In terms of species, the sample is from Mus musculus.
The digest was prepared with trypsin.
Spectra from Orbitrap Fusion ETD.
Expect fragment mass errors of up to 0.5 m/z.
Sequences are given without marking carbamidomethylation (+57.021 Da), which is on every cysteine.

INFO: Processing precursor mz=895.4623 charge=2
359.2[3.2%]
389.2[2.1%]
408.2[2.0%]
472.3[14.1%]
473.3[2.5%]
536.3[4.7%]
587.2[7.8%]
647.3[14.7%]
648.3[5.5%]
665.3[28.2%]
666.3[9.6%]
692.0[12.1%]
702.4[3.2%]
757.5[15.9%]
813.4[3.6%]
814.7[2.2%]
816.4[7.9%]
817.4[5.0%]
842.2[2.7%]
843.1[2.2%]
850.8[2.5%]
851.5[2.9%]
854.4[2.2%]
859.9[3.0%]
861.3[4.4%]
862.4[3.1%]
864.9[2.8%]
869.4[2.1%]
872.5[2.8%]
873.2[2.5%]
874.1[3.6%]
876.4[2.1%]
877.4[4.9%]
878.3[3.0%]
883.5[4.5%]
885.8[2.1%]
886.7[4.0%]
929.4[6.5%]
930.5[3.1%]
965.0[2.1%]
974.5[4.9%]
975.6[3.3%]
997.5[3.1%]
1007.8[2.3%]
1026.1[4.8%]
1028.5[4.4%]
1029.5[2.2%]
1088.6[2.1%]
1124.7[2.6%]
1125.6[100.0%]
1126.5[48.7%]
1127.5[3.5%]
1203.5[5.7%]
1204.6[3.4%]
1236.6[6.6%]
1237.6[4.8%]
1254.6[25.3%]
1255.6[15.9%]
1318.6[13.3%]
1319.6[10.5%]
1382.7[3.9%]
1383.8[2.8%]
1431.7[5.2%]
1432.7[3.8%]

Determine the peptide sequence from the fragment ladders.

The uncharged mass of the precursor at m/z 895.4623 (2+) is 1788.910 Da.

y series read C-terminus first; origin at water plus a proton (19.018):
y ion 359.2: +340.2 = residues left unassigned
y ion 472.3: +113.1 = L/I
y ion 587.2: +114.9 = D
y ion 702.4: +115.2 = D
y ion 816.4: +114.0 = N
y ion 929.4: +113.0 = L/I
y ion 1028.5: +99.1 = V
y ion 1125.6: +97.1 = P
y ion 1254.6: +129.0 = E
y ion 1382.7: +128.1 = K/Q
Final y -> MH+: 407.2 = residues left unassigned

From a start of one proton (1.007), the b ions read from the N-terminal end:
b ion 408.2: +407.2 = residues left unassigned
b ion 536.3: +128.1 = K/Q
b ion 665.3: +129.0 = E
b ion 974.5: +309.2 = residues left unassigned
b ion 1088.6: +114.1 = N
b ion 1203.5: +114.9 = D
b ion 1318.6: +115.1 = D
b ion 1431.7: +113.1 = L/I
From the end of the b ladder to the whole peptide (MH+, less water): 340.2 = residues left unassigned

Sequence with mass gaps: <407.2>(K/Q)EPVLNDDL<340.2>. Leu and Ile weigh the same, so both are written L.

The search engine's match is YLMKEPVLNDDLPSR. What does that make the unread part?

407.2 = YLM (calculated 407.188)
340.2 = PSR (calculated 340.186)
Its calculated mass is 1788.908 Da, and the precursor gives 1788.910.

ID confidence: very high, 99%
Ions assigned: y3 (359.2), b3 (408.2), y4 (472.3), y4 isotope (473.3), b4 (536.3), y5 (587.2), b5-H2O (647.3), b5 (665.3), b5 isotope (666.3), y12^2 (692.0), y6 (702.4), y13^2 (757.5), y7 (816.4), y7 isotope (817.4), y8 (929.4), y8 isotope (930.5), b8 (974.5), b8 isotope (975.6), y9 (1028.5), y9 isotope (1029.5), b9 (1088.6), y10 (1125.6), y10 isotope (1126.5), b10 (1203.5), b10 isotope (1204.6), y11-H2O (1236.6), y11 (1254.6), y11 isotope (1255.6), b11 (1318.6), b11 isotope (1319.6), y12 (1382.7), y12 isotope (1383.8), b12 (1431.7), b12 isotope (1432.7)